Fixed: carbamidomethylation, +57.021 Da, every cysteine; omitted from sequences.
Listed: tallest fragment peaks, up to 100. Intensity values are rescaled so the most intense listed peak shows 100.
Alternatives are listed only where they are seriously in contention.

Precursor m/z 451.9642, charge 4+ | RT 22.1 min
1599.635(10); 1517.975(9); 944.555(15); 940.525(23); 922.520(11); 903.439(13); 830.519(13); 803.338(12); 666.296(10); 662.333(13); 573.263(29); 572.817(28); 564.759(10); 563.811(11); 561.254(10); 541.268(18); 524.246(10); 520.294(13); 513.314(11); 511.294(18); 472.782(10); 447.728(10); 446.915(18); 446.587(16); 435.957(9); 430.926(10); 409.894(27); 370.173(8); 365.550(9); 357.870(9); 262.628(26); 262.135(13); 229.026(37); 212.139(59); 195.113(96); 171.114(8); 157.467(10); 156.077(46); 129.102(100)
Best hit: KESESVDKVM[+15.9949]DQKEH - highly likely, 90%
Modifications: oxidation on M10; Molecular formula: C73H121N21O30S; Precursor error: -1.8 ppm; Share of listed intensity explained: 23%; Bond coverage: 6 of 14; From protein: Heterogeneous nuclear ribonucleoprotein D0 (HNRNPD, Q14103); Organism: Homo sapiens; Neutral mass: 1803.828 Da; Residues whose order the peaks leave open: K1-S5, D7-K8, M10-D11, Q12-E14
Fragment assignments:
mz,ion
156.077,y1
573.263,y9 2+
262.628,y4-NH3 2+
541.268,y4
262.135,y4-H2O 2+
903.439,b8
803.338,y6
524.246,y4-NH3
564.759,y9-NH3 2+
561.254,b5

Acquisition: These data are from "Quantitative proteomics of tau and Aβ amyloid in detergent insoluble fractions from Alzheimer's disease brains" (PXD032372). The sample is from Homo sapiens. The proteins underwent Lys-N digestion. Precursors were fragmented using HCD; instrument: Orbitrap Eclipse.